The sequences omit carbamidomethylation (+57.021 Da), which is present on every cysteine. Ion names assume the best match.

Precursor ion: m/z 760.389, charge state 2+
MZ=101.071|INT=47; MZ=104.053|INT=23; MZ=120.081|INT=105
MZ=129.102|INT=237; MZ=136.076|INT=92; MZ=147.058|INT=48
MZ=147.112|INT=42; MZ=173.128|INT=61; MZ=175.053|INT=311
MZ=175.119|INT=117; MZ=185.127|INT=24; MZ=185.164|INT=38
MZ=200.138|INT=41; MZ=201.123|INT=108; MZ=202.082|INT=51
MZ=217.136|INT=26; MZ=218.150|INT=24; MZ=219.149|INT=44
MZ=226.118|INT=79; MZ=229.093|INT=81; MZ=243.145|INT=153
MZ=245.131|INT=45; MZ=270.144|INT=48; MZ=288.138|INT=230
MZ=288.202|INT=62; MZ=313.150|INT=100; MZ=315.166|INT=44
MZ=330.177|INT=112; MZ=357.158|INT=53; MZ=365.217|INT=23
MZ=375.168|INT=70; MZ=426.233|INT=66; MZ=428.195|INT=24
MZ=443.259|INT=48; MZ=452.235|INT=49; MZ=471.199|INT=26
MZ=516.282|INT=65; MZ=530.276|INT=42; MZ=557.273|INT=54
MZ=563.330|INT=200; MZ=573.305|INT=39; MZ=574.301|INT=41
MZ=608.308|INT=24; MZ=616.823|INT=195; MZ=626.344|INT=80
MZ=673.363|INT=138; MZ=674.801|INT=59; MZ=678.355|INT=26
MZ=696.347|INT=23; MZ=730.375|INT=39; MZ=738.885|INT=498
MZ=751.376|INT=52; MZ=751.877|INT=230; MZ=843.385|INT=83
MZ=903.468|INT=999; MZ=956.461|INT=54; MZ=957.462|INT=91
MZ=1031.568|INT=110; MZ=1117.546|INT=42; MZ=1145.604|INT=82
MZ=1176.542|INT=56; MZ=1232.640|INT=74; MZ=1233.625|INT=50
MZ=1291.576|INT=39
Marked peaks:
175.12  y1
288.20  y2
563.33  y4
678.36  y5
903.47  y7
452.24  y7(2+)
1031.57  y8
516.28  y8(2+)
1145.60  y9
573.31  y9(2+)
1232.64  y10
616.82  y10(2+)
673.36  y11(2+)
175.05  b1
288.14  b2
375.17  b3
608.31  y10-NH3(2+)
357.16  b3-H2O
471.20  b4-H2O
696.35  b6-H2O
147.06  a1
751.38  precursor-H2O(2+)
751.88  precursor-NH3(2+)
173.13  internal LS-CO
201.12  internal LS
202.08  internal SN
226.12  internal PQ
243.15  internal NK
315.17  internal LSN
330.18  internal SNK
443.26  internal LSNK
101.07  imm(Q)
104.05  imm(M)
120.08  imm(F)
Proposed peptide: [+43.0058]-MLSNKPQDFQIR 0.99
Modifications: carbamylation on the N-terminus; Formula: C65H106N20O20S; Calculated monoisotopic mass: 1518.7613 Da; Bonds covered: 9 of 11; Protein's organism: Homo sapiens; Observed mass: 1518.763 Da; Order not shown by the fragments: P6-Q7, F9-Q10

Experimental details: The sample was taken from Homo sapiens. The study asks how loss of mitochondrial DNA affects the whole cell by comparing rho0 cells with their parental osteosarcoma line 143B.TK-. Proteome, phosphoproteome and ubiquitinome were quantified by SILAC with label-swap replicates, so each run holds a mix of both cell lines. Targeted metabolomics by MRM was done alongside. Sample details: material: cells; strain: 143B.TK- and its rho0 derivative (mixed); method: SILAC labelling, Q Exactive; silac mix: rho0 cells versus parental 143B.TK- cells. Proteolysis: trypsin. Fragmentation was done with HCD.